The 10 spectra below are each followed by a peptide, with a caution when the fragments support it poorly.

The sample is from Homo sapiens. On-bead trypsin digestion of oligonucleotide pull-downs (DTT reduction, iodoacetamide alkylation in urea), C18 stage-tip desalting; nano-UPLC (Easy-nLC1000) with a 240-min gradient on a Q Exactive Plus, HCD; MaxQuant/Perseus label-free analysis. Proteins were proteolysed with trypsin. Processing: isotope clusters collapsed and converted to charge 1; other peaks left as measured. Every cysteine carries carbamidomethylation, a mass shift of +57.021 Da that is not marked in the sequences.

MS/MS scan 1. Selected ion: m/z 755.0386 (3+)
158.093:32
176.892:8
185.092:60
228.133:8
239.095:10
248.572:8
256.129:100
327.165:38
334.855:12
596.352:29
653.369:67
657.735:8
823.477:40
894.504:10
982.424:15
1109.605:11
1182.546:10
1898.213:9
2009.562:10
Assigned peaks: 158.093 is y1-NH3, 185.092 is b2, 228.133 is a3, 256.129 is b3, 327.165 is b4, 596.352 is y6, 653.369 is y7, 823.477 is y9, 894.504 is y10, 1109.605 is y13
Peptide call: [Acetyl]-AAAAGDGGGEGGAGLGSAAGLGPGPGLR
Estimated confidence: fairly high, 90%
Molecular formula: C93H151N31O35; Calculated monoisotopic mass: 2262.0989 Da; Backbone bonds with an ion: 8 of 27; Observed mass: 2262.094 Da; Order not shown by the fragments: A1-A2, G5-L15, G16-A18, G20-L21, P23-R28

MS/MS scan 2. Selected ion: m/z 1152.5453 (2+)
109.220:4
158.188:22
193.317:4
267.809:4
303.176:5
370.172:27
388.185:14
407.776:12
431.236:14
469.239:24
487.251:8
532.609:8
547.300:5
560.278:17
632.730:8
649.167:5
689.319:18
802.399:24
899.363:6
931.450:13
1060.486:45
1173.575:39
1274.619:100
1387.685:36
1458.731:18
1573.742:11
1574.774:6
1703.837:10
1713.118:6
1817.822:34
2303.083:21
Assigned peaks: 303.176 is y2, 370.172 is b5-H2O, 388.185 is b5, 431.236 is y3, 469.239 is b6-H2O, 487.251 is b6, 560.278 is y4, 689.319 is y5, 802.399 is y6, 899.363 is b10-H2O, 931.450 is y7, 1060.486 is y8, 1173.575 is y9, 1274.619 is y10, 1387.685 is y11, 1458.731 is y12, 1573.742 is y13, 1817.822 is y15
Peptide call: TASGAVDEDALTLEELEEQQR
Estimated confidence: high, 99%
Molecular formula: C94H154N26O41; Calculated monoisotopic mass: 2303.0765 Da; Backbone bonds with an ion: 14 of 20; Observed mass: 2303.076 Da; Order not shown by the fragments: T1-A5, D7-E8, Q20-R21

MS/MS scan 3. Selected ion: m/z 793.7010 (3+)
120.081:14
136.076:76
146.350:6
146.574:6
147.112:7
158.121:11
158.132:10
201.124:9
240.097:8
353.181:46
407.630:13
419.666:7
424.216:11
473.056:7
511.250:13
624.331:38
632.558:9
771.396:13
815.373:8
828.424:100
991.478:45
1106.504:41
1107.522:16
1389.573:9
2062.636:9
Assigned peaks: 120.081 is imm F, 136.076 is imm Y, 147.112 is y1, 201.124 is int(LS), 240.097 is b2-H2O, 353.181 is b3-H2O, 424.216 is y3, 511.250 is y4, 624.331 is y5, 771.396 is y6, 815.373 is b7, 828.424 is y7, 991.478 is y8, 1106.504 is y9
Peptide call: EQLLEDSTEDLDYGFLSNYK
Estimated confidence: fairly high, 90%
Molecular formula: C105H155N23O40; Calculated monoisotopic mass: 2378.0802 Da; Backbone bonds with an ion: 9 of 19; Observed mass: 2378.081 Da; Order not shown by the fragments: E1-S7, T8-L11, N18-Y19

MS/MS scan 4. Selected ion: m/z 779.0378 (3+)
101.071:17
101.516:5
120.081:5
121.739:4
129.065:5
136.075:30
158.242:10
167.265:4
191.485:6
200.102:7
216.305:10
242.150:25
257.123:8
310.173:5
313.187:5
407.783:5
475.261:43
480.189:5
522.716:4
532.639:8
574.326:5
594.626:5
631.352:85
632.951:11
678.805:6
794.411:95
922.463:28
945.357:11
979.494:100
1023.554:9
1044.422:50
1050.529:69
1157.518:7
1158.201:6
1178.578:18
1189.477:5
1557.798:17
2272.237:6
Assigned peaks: 101.071 is imm Q, 120.081 is imm F, 129.065 is int(AG), 136.075 is imm Y, 200.102 is int(QA), 242.150 is int(LQ), 257.123 is int(QAG), 313.187 is int(LQA), 475.261 is y4, 480.189 is b4, 574.326 is y5, 631.352 is y6, 794.411 is y7, 922.463 is y8, 945.357 is b8, 979.494 is y9, 1044.422 is b9, 1050.529 is y10, 1157.518 is b10, 1178.578 is y11
Peptide call: MGYQCTFGVLQAGQYGVAQTR
Estimated confidence: high, 99%
Molecular formula: C101H155N29O31S2; Calculated monoisotopic mass: 2334.0885 Da; Backbone bonds with an ion: 11 of 20; Observed mass: 2334.092 Da; Order not shown by the fragments: M1-Q4, C5-G8, A18-R21

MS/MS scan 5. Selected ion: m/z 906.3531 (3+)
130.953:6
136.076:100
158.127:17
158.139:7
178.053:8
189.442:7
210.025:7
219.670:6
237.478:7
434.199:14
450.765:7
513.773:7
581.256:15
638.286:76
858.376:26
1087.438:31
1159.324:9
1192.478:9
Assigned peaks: 136.076 is imm Y, 434.199 is y4, 581.256 is y5, 638.286 is y6, 858.376 is y8, 1087.438 is y10
Peptide call: GAYGGGYGGYDDYNGYNDGYGFGSDR
Estimated confidence: low, 60%
Observed mass: 2716.037 Da

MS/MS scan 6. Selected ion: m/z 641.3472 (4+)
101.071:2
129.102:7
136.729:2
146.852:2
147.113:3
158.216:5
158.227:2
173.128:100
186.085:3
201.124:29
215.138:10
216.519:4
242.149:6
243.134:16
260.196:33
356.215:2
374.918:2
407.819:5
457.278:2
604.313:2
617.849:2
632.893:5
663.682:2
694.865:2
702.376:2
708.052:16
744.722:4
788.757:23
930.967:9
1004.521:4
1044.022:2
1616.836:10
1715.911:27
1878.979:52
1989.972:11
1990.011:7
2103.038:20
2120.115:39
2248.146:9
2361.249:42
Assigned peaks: 101.071 is imm Q, 129.102 is y1-H2O, 147.113 is y1, 173.128 is a2, 201.124 is b2, 215.138 is int(LE-CO), 242.149 is int(LQ), 243.134 is int(LE), 260.196 is y2, 356.215 is int(LEL), 694.865 is y12++, 1616.836 is y14, 1715.911 is y15, 1878.979 is y16, 1990.011 is y17-NH3, 2120.115 is y18
Peptide call: TVLELQYVLDKLGDDEVRTDLK
Estimated confidence: fairly high, 90%
Molecular formula: C113H188N28O39; Calculated monoisotopic mass: 2561.3588 Da; Backbone bonds with an ion: 8 of 21; Observed mass: 2561.360 Da; Order not shown by the fragments: T1-V2, L3-E4, L5-Q6, L9-D10, K11-D20

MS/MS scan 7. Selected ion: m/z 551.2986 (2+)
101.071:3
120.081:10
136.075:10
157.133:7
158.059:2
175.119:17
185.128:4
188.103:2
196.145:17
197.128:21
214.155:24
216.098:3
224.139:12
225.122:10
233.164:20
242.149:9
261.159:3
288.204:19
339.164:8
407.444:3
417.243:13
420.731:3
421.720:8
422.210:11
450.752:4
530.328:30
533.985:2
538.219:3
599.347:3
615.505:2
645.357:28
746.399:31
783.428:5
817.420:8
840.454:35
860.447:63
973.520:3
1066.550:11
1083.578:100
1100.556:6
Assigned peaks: 101.071 is a1, 175.119 is y1, 188.103 is int(NT-CO), 214.155 is a2, 216.098 is int(NT), 224.139 is b2-H2O, 225.122 is b2-NH3, 242.149 is b2, 288.204 is y2, 339.164 is b3-NH3, 417.243 is y3, 421.720 is y7-H2O++, 422.210 is y7-NH3++, 530.328 is y4, 645.357 is y5, 746.399 is y6, 860.447 is y7, 973.520 is y8
Peptide call: QLNTDLELR
Estimated confidence: high, 99%
Molecular formula: C46H80N14O17; Calculated monoisotopic mass: 1100.5826 Da; Backbone bonds with an ion: 8 of 8; Observed mass: 1100.583 Da; Order not shown by the fragments: none

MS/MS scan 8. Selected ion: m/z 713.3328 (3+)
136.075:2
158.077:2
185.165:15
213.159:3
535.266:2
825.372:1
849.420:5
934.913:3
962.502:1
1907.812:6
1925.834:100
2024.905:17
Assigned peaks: 136.075 is imm Y, 185.165 is a2, 213.159 is b2, 934.913 is y16++, 1907.812 is y17-H2O, 1925.834 is y17, 2024.905 is y18
Peptide call: LVGM[Oxidation]DPEQASVTNQNEYAR
Estimated confidence: low, 60%
Observed mass: 2136.977 Da

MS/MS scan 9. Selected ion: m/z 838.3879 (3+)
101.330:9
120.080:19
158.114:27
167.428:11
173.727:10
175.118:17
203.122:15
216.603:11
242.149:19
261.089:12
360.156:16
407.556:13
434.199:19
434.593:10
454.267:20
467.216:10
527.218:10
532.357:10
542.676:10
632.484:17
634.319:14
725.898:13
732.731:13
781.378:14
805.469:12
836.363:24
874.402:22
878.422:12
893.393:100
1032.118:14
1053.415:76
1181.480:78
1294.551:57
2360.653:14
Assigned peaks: 120.080 is imm F, 175.118 is y1, 203.122 is a2, 242.149 is int(LQ), 261.089 is int(ME), 360.156 is b3, 434.199 is y4, 527.218 is y10++, 634.319 is y6, 836.363 is y8, 874.402 is y17++, 893.393 is y9, 1053.415 is y10, 1181.480 is y11, 1294.551 is y12
Peptide call: VMEMFQPSAVVLQCGSDSLSGDR
Estimated confidence: fairly high, 90%
Molecular formula: C104H169N29O37S3; Calculated monoisotopic mass: 2512.1396 Da; Backbone bonds with an ion: 10 of 22; Observed mass: 2512.142 Da; Order not shown by the fragments: V1-E3, M4-Q6, P7-V11, S16-D17, S18-L19, S20-D22

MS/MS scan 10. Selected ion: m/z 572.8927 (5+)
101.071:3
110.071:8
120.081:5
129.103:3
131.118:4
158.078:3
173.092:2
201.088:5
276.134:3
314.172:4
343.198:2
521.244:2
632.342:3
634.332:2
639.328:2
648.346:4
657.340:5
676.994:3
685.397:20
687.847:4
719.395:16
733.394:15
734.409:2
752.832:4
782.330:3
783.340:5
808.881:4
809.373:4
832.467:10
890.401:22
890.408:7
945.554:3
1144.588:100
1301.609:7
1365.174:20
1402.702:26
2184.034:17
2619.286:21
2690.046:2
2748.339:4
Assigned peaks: 101.071 is imm Q, 110.071 is imm H, 521.244 is y4, 634.332 is y5, 676.994 is b18+++, 733.394 is y6, 808.881 is y14++, 832.467 is y7, 1301.609 is y11, 1365.174 is y24-H2O++, 2184.034 is y19, 2619.286 is y23
Peptide call: LQGLHKPVYHALSDCGDHVVIMNTR
Estimated confidence: fairly high, 90%
Molecular formula: C124H198N38O36S2; Calculated monoisotopic mass: 2859.4272 Da; Backbone bonds with an ion: 8 of 24; Observed mass: 2859.427 Da; Order not shown by the fragments: L1-Q2, G3-K6, P7-A11, L12-D14, C15-H18, M22-R25